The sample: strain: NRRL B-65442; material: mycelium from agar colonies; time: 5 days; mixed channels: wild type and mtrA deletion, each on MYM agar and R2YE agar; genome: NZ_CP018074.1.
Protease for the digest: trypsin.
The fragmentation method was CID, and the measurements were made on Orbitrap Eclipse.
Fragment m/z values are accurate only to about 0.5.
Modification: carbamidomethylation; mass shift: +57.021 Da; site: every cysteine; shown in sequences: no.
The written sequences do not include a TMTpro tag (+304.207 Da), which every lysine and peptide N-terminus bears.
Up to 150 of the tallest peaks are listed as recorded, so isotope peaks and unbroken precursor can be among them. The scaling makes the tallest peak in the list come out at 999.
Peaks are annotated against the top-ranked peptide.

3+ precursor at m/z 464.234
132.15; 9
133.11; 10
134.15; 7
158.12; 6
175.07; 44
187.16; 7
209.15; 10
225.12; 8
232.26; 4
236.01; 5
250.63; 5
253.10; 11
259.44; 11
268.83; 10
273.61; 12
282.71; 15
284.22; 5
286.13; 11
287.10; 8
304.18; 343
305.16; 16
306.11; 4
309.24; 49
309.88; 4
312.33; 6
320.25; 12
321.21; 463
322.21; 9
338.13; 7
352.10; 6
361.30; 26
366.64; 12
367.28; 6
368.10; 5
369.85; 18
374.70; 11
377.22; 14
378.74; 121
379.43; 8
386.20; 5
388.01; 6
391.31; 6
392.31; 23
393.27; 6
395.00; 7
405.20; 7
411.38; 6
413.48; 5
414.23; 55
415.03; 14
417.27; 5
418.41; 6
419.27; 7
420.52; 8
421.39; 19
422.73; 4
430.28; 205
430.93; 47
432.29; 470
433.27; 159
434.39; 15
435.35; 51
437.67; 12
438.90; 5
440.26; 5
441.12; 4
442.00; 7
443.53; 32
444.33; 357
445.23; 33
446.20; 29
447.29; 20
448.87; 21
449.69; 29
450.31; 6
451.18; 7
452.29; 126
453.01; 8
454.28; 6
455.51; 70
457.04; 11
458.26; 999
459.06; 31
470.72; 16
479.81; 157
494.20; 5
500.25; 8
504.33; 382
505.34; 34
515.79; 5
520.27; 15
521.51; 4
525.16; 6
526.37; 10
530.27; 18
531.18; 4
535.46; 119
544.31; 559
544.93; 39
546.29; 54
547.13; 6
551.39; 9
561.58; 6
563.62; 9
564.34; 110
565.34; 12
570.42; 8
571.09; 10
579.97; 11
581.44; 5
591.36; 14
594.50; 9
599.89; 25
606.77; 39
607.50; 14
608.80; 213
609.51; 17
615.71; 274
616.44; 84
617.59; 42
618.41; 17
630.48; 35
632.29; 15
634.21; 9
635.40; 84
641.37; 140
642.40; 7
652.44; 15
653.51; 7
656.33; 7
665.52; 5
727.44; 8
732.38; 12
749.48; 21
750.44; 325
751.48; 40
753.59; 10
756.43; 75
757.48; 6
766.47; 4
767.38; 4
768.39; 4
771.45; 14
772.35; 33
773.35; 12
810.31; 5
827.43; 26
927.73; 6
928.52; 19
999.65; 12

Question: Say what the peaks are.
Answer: 175.07: y1 +R, 304.18: y2 +E, 433.27: y3 +E, 504.33: y4 +A, 641.37: y5 +H, 321.21: y5²⁺, 756.43: y6 +D, 378.74: y6²⁺, 827.43: y7 +A, 414.23: y7²⁺, 392.31: b1 +S, 564.34: b3 +AT, 635.40: b4 +A, 750.44: b5 +D, 444.33: b6²⁺ +H, 479.81: b7²⁺ +A, 544.31: b8²⁺ +E, 608.80: b9²⁺ +E, 546.29: b3-H2O, 535.46: b8-H2O²⁺, 599.89: b9-H2O²⁺, 458.26: precursor-H2O³⁺, 393.27: b1 iso1, 434.39: y3 iso1, 505.34: y4 iso1, 547.13: b3-H2O iso1, 565.34: b3 iso1, 642.40: y5 iso1, 751.48: b5 iso1, 757.48: y6 iso1

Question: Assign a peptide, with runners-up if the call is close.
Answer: SATADHAEER
Est. probability: 0.99
Other possibilities: none

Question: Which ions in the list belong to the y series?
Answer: y1, y2, y3, y4, y5, y6 and y7.

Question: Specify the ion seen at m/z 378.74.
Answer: mz=378.74; ion=y6²⁺; description=the last 6 residues (DHAEER), charge 2+